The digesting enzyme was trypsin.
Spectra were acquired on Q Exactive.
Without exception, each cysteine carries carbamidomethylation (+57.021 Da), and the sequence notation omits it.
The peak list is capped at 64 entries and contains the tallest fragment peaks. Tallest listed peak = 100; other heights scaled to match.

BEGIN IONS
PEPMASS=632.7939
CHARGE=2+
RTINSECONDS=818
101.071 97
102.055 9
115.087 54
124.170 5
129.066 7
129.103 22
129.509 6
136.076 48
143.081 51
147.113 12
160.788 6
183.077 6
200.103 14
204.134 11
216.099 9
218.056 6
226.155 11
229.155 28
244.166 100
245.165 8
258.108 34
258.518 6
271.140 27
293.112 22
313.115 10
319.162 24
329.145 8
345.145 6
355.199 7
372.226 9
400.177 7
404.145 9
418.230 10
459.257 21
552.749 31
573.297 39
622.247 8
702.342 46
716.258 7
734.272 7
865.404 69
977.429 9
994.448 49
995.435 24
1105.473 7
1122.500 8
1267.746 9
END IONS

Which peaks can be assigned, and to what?
147.11 y1 +K, 244.17 y2 +P, 459.26 y4 +NT, 573.30 y5 +N, 702.34 y6 +E, 865.40 y7 +Y, 994.45 y8 +E, 1122.50 y9 +Q, 143.08 b2 +AA, 271.14 b3 +Q, 400.18 b4 +E, 129.10 y1-H2O, 226.16 y2-H2O, 977.43 y8-NH3, 1105.47 y9-NH3, 552.75 y9-H2O(2+), 115.09 a2, 200.10 internal AQ, 216.10 internal NT, 258.11 internal QE, 293.11 internal EY, 329.15 internal AQE, 101.07 immonium Q, 102.06 immonium E, 136.08 immonium Y

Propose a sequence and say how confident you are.
AAQEYENNTPK (99%)

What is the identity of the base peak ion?
The peak at m/z 244.166 comes from y2, that is, the last 2 residues (PK), charge 1+.

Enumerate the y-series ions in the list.
y1, y2, y4, y5, y6, y7, y8 and y9.

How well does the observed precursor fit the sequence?
Compared with the calculated m/z (632.7938), the error amounts to +0.1 ppm.

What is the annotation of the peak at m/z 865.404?
Peak at m/z 865.404, assigned y7: the last 7 residues (YENNTPK), charge 1+.